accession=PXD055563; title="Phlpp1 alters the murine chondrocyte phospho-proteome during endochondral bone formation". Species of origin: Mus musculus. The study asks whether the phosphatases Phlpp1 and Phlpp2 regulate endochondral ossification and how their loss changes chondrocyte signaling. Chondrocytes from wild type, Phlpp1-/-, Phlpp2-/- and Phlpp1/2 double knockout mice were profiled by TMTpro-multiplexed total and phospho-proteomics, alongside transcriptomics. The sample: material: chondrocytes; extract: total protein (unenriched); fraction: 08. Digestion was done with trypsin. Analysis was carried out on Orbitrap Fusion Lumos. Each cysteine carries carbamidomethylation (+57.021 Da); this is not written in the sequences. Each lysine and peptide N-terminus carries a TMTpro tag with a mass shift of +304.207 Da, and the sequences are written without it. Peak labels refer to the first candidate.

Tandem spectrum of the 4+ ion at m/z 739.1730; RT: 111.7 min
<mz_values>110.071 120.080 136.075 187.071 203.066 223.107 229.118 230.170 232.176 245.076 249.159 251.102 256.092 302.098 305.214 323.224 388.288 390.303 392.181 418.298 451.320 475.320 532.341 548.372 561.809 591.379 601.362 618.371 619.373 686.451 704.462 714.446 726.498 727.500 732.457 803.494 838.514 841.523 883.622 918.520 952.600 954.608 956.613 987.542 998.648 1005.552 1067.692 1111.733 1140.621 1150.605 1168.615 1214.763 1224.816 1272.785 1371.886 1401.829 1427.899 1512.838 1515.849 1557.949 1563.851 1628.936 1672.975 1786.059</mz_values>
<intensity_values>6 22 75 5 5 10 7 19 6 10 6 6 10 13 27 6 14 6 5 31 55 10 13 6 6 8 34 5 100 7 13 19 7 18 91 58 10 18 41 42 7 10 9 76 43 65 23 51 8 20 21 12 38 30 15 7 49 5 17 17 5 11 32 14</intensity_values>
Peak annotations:
  619.373 b4
  732.457 b5
  987.542 b8-H2O
  136.075 immonium Y
  1005.552 b8
  803.494 b6
  451.320 y1
  1111.733 y4
  998.648 y3
  918.520 b7
  883.622 y2
  1224.816 y5
  601.362 b4-H2O
  1672.975 y9
  418.298 b1
  305.214 whole tag
  120.080 immonium F
  1168.615 b9
  1150.605 b9-H2O
  714.446 b5-H2O
  1557.949 y8
  1371.886 y6
  1786.059 y10
  532.341 b3
  302.098 internal DEG
  704.462 a5
  475.320 b2
  223.107 internal SY-CO
  245.076 internal DE
  591.379 a4
  1140.621 a9
  229.118 internal LD
  686.451 y6²⁺
  390.303 a1
  251.102 internal SY
  187.071 internal AD
  392.181 internal YLD
  203.066 internal DS
Suggested sequence: LGGSLADSYLDEGFLLDKK
Estimated probability: 99%
PTMs: only the fixed ones | Formula: C116[13C]21H220N24[15N]6O40 | Monoisotopic mass: 2952.6630 Da | Precursor error: -0.0 ppm | Share of listed intensity explained: 78% | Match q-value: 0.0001 | Source protein: T-complex protein 1 subunit beta (Cct2, P80314) | Taxon: Mus musculus | Neutral mass: 2952.663 Da | Residues the ladder does not order: E12-G13